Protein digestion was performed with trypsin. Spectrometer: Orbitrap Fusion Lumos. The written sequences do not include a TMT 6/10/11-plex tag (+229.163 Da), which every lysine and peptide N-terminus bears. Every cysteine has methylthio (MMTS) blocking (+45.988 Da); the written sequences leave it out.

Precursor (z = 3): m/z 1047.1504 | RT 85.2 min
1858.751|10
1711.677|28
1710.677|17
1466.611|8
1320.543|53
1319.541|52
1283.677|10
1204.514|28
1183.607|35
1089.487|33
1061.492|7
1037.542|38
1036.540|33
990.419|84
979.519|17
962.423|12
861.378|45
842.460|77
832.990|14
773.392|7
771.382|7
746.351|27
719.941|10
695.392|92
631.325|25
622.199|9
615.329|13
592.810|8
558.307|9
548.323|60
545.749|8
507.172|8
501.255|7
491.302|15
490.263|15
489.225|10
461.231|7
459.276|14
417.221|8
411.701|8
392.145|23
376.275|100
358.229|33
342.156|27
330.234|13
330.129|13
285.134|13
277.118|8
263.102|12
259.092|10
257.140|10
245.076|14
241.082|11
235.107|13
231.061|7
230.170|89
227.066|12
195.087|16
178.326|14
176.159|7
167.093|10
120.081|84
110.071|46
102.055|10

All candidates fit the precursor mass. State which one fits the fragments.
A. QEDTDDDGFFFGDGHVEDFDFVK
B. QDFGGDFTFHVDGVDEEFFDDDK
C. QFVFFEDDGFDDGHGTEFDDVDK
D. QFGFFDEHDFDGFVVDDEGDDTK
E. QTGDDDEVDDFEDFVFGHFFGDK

Candidate E: QTGDDDEVDDFEDFVFGHFFGDK.

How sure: 90%
Labelled peaks: imm E at 102.055 | imm H at 110.071 | imm F at 120.081 | int GH-CO at 167.093 | int GH at 195.087 | int DE-H2O at 227.066 | cleaved tag at 230.170 | int DD at 231.061 | int DF-CO at 235.107 | int DE at 245.076 | int HF-CO at 257.140 | int DF at 263.102 | int FE at 277.118 | int HF at 285.134 | int VDD at 330.129 | a1 at 330.234 | int FGH at 342.156 | b1 at 358.229 | y1 at 376.275 | int DFE at 392.145 | b2 at 459.276 | int FGHF at 489.225 | y6^2+ at 490.263 | y2 at 491.302 | int DDFE at 507.172 | y3 at 548.323 | b4 at 631.325 | y4 at 695.392 | b5 at 746.351 | y5 at 842.460 | b6 at 861.378 | a7 at 962.423 | y6 at 979.519 | b7 at 990.419 | y7 at 1036.540 | y7 M+1 at 1037.542 | a8 at 1061.492 | b8 at 1089.487 | y8 at 1183.607 | b9 at 1204.514 | b10 at 1319.541 | b10 M+1 at 1320.543 | b11 at 1466.611 | b13 at 1710.677 | b13 M+1 at 1711.677